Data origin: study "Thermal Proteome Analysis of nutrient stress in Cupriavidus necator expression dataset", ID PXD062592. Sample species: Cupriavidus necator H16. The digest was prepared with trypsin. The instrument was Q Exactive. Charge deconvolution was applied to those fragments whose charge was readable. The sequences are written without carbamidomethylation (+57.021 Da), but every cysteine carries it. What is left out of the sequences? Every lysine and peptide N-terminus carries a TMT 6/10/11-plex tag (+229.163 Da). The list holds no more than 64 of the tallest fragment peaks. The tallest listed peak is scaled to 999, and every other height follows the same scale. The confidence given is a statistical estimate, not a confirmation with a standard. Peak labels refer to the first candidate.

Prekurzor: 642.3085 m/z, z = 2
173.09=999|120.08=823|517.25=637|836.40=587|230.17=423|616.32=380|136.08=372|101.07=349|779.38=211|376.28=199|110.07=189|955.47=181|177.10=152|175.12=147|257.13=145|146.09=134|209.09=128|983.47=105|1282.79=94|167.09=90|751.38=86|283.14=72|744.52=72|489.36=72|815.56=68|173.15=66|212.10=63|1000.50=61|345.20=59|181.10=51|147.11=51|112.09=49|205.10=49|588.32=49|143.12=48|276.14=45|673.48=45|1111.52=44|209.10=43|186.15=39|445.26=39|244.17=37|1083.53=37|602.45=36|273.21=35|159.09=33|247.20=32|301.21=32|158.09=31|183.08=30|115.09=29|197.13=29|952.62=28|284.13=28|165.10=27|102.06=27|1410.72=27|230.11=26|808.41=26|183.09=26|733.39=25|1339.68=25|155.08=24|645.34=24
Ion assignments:
101.07 Q immonium
120.08 F immonium
136.08 Y immonium
155.08 y2-H2O
173.09 y2
177.10 int GF-CO
205.10 int GF
230.17 tag ion
276.14 int FQ
283.14 y3-H2O
284.13 y3-NH3
345.20 b1
517.25 b3
588.32 a4
616.32 b4
751.38 a5
779.38 b5
808.41 a6
836.40 b6
955.47 a7
983.47 b7
1083.53 a8
1111.52 b8
Rank 1: DGDVYGFQPG
Confidence: confident
Calculated monoisotopic mass: 1282.6033 Da
Precursor error: -0.6 ppm
Intensity explained: 70%
Bond coverage: 7 of 9
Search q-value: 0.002
Protein: Outer membrane protein assembly factor BamB (bamB, Q0K965)
Location: 382-391
Taxon: Cupriavidus necator
Neutral mass: 1282.602 Da
Stretches of unproven order: G2-D3, P9-G10